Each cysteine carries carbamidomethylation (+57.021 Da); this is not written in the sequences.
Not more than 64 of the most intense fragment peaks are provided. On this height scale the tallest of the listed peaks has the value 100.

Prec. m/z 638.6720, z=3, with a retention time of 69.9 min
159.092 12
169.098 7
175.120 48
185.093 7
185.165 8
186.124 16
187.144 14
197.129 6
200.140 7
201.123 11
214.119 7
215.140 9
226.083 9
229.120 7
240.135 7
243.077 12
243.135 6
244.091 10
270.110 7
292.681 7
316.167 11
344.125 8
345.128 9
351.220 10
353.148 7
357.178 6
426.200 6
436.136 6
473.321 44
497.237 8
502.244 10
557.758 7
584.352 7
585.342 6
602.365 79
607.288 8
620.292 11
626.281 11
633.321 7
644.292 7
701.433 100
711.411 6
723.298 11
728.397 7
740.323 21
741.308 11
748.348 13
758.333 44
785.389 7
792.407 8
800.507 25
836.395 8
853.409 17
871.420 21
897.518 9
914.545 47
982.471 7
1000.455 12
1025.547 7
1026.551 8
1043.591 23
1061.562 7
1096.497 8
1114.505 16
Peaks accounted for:
175.120 y1
186.124 int(NV-28)
200.140 y3-17^2
201.123 int(VE-28)
214.119 int(NV)
215.140 int(IE-28)
226.083 int(EN-18)
229.120 int(VE)
243.135 int(IE)
244.091 int(EN)
292.681 y5-18^2
351.220 y6^2
357.178 int(ENI)
426.200 b4-18
473.321 y4
497.237 b5-18
557.758 b10^2
584.352 y5-18
585.342 y5-17
602.365 y5
607.288 b11^2
626.281 b6-18
644.292 b6
701.433 y6
740.323 b7-18
741.308 b7-17
758.333 b7
800.507 y7
853.409 b8-18
871.420 b8
897.518 y8-17
914.545 y8
1000.455 b9
1043.591 y9
1096.497 b10-18
1114.505 b10
Suggested sequence: EGEKAENIENVVEGLKR (prob. 99%)
Mods: none

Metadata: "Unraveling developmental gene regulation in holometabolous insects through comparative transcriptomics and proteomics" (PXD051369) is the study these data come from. This sample is of Bombyx mori origin. Proteins were cut into peptides with trypsin. Fragmentation: HCD; instrument: Orbitrap Exploris 480.